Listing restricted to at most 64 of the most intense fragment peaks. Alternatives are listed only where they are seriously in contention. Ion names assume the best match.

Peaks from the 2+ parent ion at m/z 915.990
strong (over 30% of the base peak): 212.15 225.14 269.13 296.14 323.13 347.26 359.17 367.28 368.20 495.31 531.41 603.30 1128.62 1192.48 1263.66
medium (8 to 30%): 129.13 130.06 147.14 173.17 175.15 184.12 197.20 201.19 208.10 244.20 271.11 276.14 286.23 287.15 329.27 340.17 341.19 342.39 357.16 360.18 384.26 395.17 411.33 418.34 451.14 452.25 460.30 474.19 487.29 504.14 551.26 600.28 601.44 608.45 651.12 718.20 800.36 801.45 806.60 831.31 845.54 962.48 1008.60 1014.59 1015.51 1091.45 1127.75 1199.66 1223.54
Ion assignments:
| m/z | ion |
|---|---|
| 147.14 | y1 |
| 347.26 | y3 |
| 418.34 | y4 |
| 531.41 | y5 |
| 845.54 | y8 |
| 1008.60 | y9 |
| 225.14 | b2 |
| 296.14 | b3 |
| 367.28 | b4 |
| 495.31 | b5 |
| 608.45 | b6 |
| 129.13 | y1-H2O |
| 329.27 | y3-H2O |
| 197.20 | a2 |
Match: SHAAQLSQYSQVLASLK
ID confidence: confident
Calculated mass: 1829.9636 Da
Share of listed intensity explained: 30%
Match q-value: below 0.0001
Observed mass: 1829.965 Da
Order not fixed by the main ion series: S1-H2, S7-Q8, S10-V12, S15-L16

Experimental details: Taxonomy: Salmonella phage SPN3US. Experimental condition: material: cells; medium: M9CA medium with glucose. Digested with trypsin. The peptides were measured on Orbitrap Fusion Lumos. The fragment scans are low resolution (about ±0.5 m/z).